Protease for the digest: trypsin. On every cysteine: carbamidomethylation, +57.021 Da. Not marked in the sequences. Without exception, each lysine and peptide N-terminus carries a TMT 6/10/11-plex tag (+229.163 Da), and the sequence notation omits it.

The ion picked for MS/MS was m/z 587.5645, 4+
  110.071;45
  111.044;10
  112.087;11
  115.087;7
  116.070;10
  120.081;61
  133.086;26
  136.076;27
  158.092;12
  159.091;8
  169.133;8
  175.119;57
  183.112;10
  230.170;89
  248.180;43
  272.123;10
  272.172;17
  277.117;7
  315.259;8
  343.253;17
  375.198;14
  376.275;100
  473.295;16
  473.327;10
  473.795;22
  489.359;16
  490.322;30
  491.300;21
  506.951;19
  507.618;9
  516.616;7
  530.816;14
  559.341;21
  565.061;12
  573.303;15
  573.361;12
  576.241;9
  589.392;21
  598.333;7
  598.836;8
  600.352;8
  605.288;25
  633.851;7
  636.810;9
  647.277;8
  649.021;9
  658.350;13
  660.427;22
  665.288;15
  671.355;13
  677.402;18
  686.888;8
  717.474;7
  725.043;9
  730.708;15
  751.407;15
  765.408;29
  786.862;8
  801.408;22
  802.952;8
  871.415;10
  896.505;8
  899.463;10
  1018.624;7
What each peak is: 112.087 -> R-NH3 immonium, 120.081 -> F immonium, 158.092 -> y1-NH3, 175.119 -> y1, 230.170 -> whole tag, 315.259 -> a1, 343.253 -> b1, 375.198 -> y3, 490.322 -> b2, 589.392 -> b3, 605.288 -> y5, 636.810 -> y11++, 658.350 -> b15+++, 660.427 -> b4, 725.043 -> b17+++, 765.408 -> b11-NH3++, 801.408 -> y7, 871.415 -> y15-NH3++
Best match: LFVAVCRGEREPVTEAER
Confidence: very strong, 99%
Explained intensity: 39%; Backbone bonds with an ion: 9 of 17; Residues the ladder does not order: V5-R7, G8-E11, P12-V13, T14-E15, A16-E17